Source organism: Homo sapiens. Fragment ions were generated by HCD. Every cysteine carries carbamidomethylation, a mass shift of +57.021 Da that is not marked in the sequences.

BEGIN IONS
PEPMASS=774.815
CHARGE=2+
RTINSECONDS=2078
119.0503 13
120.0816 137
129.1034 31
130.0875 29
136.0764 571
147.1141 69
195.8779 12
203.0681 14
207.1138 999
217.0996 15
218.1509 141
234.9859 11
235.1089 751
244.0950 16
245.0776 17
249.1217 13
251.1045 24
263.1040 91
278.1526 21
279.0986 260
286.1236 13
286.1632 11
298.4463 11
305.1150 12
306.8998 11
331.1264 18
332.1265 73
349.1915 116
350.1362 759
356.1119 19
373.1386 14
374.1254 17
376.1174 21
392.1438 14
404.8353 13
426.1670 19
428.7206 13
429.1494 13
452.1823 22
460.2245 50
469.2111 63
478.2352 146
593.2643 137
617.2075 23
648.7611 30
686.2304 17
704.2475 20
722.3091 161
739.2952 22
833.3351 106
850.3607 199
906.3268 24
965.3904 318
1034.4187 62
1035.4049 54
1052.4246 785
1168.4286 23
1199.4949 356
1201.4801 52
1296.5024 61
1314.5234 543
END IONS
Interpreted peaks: [(147.1141, "y1 +K"), (218.1509, "y2 +A"), (349.1915, "y3 +M"), (478.2352, "y4 +E"), (593.2643, "y5 +D"), (722.3091, "y6 +E"), (850.3607, "y7 +Q"), (965.3904, "y8 +D"), (1052.4246, "y9 +S"), (1199.4949, "y10 +F"), (1314.5234, "y11 +D"), (739.2952, "y12²⁺ +Y"), (235.1089, "b2 +AY"), (350.1362, "b3 +D"), (129.1034, "y1-H2O"), (130.0875, "y1-NH3"), (460.2245, "y4-H2O"), (833.3351, "y7-NH3"), (1034.4187, "y9-H2O"), (1035.4049, "y9-NH3"), (1296.5024, "y11-H2O"), (648.7611, "y11-H2O²⁺"), (217.0996, "b2-H2O"), (332.1265, "b3-H2O"), (207.1138, "a2"), (203.0681, "SD internal"), (244.0950, "DQ internal"), (245.0776, "ED internal"), (251.1045, "YD-CO internal"), (263.1040, "DF internal"), (279.0986, "YD internal"), (331.1264, "SDQ internal"), (373.1386, "DQE internal"), (376.1174, "DEM internal"), (426.1670, "YDF internal"), (120.0816, "imm. F"), (136.0764, "imm. Y")]
Sequence: AYDFSDQEDEMAK
Confidence: very strong
Modifications: none
Chemical formula: C65H93N15O27S
Intensity explained: 94%
Bond coverage: 12 of 12
From protein: Cathepsin O (CTSO, P43234)
Residues: 221-233
Measured neutral mass: 1547.615 Da
Order not fixed by the main ion series: none